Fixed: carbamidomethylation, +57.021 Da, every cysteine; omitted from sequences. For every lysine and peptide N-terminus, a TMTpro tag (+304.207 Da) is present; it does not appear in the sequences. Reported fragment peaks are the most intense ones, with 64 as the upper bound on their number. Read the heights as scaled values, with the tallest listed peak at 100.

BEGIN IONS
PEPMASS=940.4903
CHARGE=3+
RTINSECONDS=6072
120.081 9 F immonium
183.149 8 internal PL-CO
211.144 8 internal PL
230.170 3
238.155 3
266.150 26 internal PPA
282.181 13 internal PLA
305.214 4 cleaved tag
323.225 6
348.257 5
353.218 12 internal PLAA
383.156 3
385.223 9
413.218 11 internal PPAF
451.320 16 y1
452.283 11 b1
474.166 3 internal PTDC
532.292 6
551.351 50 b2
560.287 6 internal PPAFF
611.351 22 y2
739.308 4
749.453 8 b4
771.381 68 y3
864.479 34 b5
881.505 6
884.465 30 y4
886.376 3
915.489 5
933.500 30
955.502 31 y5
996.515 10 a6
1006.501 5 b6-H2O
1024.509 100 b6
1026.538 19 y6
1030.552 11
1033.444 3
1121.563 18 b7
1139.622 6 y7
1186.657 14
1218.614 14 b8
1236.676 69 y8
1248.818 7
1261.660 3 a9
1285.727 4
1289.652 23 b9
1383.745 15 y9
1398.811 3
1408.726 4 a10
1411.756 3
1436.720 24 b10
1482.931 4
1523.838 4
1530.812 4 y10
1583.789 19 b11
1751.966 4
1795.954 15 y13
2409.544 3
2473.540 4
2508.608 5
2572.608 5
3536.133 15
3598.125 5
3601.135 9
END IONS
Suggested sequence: FVPTDCPPAFFPLAAICCK
Conf.: 0.99
Competing matches: none
Molecular formula: C118[13C]14H201N25[15N]4O32S3 | Mass error: -0.5 ppm | Intensity explained: 79% | Bond coverage: 17 of 18 | Protein: LIM domain kinase 2 (Limk2, P53670) | Neutral mass: 2818.449 Da | Stretches of unproven order: P3-T4

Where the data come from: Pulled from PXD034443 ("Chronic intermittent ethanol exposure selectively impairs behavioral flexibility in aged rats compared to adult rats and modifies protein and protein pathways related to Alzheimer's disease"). The sample was prepared from Rattus norvegicus. The sample: material: hippocampus; time: aged (70 weeks old at start); tmt mix: ethanol gavage and water gavage rats; fraction: 21. Digestion of the proteins employed trypsin. Instrument = Q Exactive HF.